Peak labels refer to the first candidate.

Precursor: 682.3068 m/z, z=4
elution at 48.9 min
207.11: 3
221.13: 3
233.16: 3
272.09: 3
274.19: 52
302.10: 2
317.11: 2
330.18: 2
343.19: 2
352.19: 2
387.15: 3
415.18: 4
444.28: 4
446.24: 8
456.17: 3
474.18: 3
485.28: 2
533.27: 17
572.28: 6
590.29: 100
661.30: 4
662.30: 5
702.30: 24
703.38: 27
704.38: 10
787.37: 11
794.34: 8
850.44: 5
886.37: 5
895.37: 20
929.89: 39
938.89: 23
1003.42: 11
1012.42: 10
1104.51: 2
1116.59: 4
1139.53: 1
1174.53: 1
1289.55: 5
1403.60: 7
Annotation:
274.19,y2+
446.24,y4+
533.27,y5+
590.29,y6+
352.19,y7++
850.44,y8+
1139.53,y11+
787.37,b7+
1174.53,b10+
1289.55,b11+
1403.60,b12+
702.30,b12++
794.34,b14++
895.37,b16++
938.89,b17++
1012.42,b18++
572.28,y6-H2O+
886.37,b16-H2O++
929.89,b17-H2O++
1003.42,b18-H2O++
317.11,SDN internal
474.18,PSSDS internal
Candidate: SPAYRPDYHSDNPSSDSFLGSGDVR (99%)
Modified residues: none
Monoisotopic mass: 2725.2005 Da
Bonds covered: 12 of 24
Protein's organism: Mus musculus
Neutral mass: 2725.198 Da
Order not fixed by the main ion series: S1-D7, Y8-S10, P13-S14, S15-D16, G22-D23, V24-R25

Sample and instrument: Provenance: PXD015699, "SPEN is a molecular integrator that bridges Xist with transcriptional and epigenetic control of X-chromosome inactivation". Origin (species): Mus musculus. For digestion, trypsin was used. Peptides were fragmented with HCD and the spectra were recorded on Q Exactive HF-X.